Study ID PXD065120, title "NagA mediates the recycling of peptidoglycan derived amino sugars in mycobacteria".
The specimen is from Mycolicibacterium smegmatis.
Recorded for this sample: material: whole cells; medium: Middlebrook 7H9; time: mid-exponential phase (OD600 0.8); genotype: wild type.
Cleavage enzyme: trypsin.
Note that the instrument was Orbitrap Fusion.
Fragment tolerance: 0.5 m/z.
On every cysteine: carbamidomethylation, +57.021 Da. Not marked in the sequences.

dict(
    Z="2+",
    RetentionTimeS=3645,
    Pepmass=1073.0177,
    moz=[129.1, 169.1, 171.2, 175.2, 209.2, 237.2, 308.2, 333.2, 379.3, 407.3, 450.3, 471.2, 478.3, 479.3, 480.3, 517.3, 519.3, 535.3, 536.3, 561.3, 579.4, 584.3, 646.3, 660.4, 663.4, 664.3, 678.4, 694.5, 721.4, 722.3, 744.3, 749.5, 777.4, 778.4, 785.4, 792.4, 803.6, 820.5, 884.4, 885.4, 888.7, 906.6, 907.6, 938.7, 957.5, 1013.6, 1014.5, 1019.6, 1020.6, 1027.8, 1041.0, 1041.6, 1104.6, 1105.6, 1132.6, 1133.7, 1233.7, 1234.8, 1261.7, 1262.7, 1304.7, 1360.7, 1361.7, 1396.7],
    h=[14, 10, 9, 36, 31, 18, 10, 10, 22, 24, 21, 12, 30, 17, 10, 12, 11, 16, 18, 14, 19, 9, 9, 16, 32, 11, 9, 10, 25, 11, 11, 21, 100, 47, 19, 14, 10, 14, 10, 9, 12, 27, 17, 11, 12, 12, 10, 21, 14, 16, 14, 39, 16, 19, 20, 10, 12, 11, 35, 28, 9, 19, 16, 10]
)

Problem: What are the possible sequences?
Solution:
#1 M(ox)GQSDIHVELLEPGSPTYR | 99%

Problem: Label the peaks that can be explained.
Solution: 175.2: y1, 333.2: b3, 519.3: y4-NH3, 535.3: b5, 536.3: y4, 663.4: y6-NH3, 664.3: y6-NH3+i, 749.5: y13^2, 777.4: y7, 778.4: y7+i, 785.4: b7, 884.4: b8, 906.6: y8, 907.6: y8+i, 1013.6: b9, 1019.6: y9, 1020.6: y9+i, 1132.6: y10, 1133.7: y10+i, 1261.7: y11, 1262.7: y11+i, 1360.7: y12, 1361.7: y12+i

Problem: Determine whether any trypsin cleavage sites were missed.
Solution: Missed cleavages: none.

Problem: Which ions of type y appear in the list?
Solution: y1, y4, y7, y8, y9, y10, y11, y12 and y13.

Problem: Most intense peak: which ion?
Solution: The ion observed at m/z 777.4 is y7. It represents the last 7 residues (PGSPTYR), charge 1+.

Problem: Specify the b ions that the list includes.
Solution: b3, b5, b7, b8 and b9.